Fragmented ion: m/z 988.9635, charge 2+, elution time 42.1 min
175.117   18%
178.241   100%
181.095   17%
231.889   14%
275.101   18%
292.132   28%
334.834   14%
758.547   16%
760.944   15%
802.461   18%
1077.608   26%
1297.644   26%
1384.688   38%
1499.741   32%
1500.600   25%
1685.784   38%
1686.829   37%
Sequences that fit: {"YQWDSGYFQQEIEKR": "90%"}
PTMs: none | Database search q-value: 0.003 | Order not shown by the fragments: Y1-Q2, G6-K14
Interpreted peaks: y11 1384.69 | y13 1685.78 | y12 1499.74 | b2 292.13 | y10 1297.64 | y1 175.12 | b2-NH3 275.10

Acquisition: Organism of origin: Pyropia haitanensis. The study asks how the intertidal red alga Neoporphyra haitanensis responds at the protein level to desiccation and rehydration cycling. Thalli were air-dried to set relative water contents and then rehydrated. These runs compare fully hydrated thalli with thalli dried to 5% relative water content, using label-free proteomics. Sample details: material: thalli; treatment: hydrated (control). Peptides were generated by digestion with trypsin. Spectra were acquired by HCD fragmentation; the instrument was Orbitrap Fusion Lumos.